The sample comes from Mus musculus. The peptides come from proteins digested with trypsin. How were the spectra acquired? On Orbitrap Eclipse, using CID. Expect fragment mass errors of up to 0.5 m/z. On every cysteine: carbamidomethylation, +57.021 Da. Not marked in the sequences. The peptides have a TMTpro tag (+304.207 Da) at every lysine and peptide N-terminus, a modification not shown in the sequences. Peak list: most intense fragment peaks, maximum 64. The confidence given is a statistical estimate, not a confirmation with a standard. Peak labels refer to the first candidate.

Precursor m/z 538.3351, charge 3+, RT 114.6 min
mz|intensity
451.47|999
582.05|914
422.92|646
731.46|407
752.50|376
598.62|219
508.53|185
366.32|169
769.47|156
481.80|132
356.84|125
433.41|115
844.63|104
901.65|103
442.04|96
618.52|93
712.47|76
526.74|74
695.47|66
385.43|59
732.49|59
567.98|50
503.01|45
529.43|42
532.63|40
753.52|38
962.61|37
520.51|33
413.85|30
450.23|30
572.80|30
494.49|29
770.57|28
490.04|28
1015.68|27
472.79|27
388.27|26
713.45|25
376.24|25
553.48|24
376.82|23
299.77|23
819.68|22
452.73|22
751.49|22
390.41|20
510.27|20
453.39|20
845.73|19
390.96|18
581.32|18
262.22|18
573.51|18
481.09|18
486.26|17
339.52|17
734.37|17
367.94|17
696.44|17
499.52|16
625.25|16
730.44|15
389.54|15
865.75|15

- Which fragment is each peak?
  356.84 [y(3)²⁺], 366.32 [b(4)²⁺], 376.24 [b(1)], 385.43 [y(4)²⁺], 422.92 [b(5)²⁺], 433.41 [y(1)-H2O or y(5)-NH3²⁺], 442.04 [y(5)²⁺], 451.47 [y(1) or b(6)²⁺], 508.53 [b(7)²⁺], 582.05 [b(8)²⁺], 598.62 [y(2)], 618.52 [b(3)], 695.47 [y(3)-NH3], 696.44 [y(3)-NH3+i], 712.47 [y(3)], 713.45 [y(3)+i], 731.46 [b(4)], 732.49 [b(4)+i], 769.47 [y(4)], 770.57 [y(4)+i], 844.63 [b(5)], 845.73 [b(5)+i], 901.65 [b(6)], 1015.68 [b(7)]

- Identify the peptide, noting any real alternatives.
  ALELLGNFK
ID confidence: confident

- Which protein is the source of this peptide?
  Vesicle-fusing ATPase (Nsf, P46460), residues 679 to 687.

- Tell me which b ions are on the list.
  b1, b3, b4, b5, b6, b7 and b8.